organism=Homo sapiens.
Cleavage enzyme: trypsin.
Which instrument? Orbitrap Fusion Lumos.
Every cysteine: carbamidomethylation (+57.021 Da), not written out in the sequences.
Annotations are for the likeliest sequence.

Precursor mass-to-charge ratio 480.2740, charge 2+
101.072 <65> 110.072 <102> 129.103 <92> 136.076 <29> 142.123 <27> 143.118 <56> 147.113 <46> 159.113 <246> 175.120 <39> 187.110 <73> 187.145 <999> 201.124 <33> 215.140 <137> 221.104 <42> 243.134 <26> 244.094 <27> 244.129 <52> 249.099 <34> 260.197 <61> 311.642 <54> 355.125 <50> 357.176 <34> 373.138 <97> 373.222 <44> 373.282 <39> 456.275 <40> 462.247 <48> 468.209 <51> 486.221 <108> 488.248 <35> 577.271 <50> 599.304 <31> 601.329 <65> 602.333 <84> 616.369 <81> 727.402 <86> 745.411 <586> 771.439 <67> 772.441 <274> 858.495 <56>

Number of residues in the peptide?
The peptide has 8 residues.

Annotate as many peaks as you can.
147.11 → y1 +K
260.20 → y2 +I
373.28 → y3 +L
616.37 → y5 +NE
745.41 → y6 +E
858.50 → y7 +I
215.14 → b2 +TI
129.10 → y1-H2O
727.40 → y6-H2O
187.15 → a2
243.13 → internal IE
244.09 → internal EN
355.13 → internal ENE-H2O
357.18 → internal IEN
373.14 → internal ENE
486.22 → internal IENE

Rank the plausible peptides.
TIENELIK 0.99